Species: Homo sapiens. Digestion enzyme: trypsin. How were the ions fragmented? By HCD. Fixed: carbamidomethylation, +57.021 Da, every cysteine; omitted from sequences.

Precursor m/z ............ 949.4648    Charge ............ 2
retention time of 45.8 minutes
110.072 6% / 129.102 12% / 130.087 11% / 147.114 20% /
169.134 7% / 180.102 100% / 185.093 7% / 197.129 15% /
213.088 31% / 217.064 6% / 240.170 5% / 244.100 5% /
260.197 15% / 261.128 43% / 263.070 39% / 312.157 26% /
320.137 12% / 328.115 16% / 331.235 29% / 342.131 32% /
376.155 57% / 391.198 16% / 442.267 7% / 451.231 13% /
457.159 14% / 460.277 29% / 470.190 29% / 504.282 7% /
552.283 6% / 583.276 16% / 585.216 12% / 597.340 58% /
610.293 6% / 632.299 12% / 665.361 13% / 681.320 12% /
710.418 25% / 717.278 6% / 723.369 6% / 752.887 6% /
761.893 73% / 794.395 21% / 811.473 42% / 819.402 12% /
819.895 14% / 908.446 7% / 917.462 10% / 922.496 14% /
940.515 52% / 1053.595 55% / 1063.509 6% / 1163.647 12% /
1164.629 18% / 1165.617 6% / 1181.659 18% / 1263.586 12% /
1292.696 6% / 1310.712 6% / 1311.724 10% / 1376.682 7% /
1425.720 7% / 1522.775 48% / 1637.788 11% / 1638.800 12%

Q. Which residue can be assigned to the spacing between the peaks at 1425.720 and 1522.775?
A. The step is 97.055; proline (P) has residue mass 97.053 and matches it.

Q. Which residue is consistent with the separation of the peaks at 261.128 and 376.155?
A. Spacing 115.027 -> aspartate (D), residue mass 115.027.

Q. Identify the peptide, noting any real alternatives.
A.
#1 IM(ox)DPDEQLETLHEALK	0.99

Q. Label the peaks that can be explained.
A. imm H (110.072); y1-H2O (129.102); y1-NH3 (130.087); y1 (147.114); internal DP-CO (185.093); b2-CH4SO (197.129); internal DP (213.088); y2 (260.197); b2 (261.128); internal M(ox)D (263.070); b3-CH4SO (312.157); internal DPD (328.115); y3 (331.235); internal PDE (342.131); b3 (376.155); y4-H2O (442.267); internal LHEA (451.231); internal DPDE (457.159); y4 (460.277); internal PDEQ (470.190); internal PDEQL (583.276); y5 (597.340); y6 (710.418); b6 (717.278); y13-H2O^2+ (752.887); y13^2+ (761.893); y7 (811.473); y14^2+ (819.402); parent-CH4SO^2+ (917.462); y8-H2O (922.496); y8 (940.515); y9 (1053.595); y10-H2O (1163.647); y10-NH3 (1164.629); y10 (1181.659); y11-H2O (1292.696); y11 (1310.712); y12 (1425.720); y13 (1522.775); y14 (1637.788); y14 13C (1638.800)

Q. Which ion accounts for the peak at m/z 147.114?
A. The peak at m/z 147.114 is assigned to y1, which represents the last residue (K), charge 1+.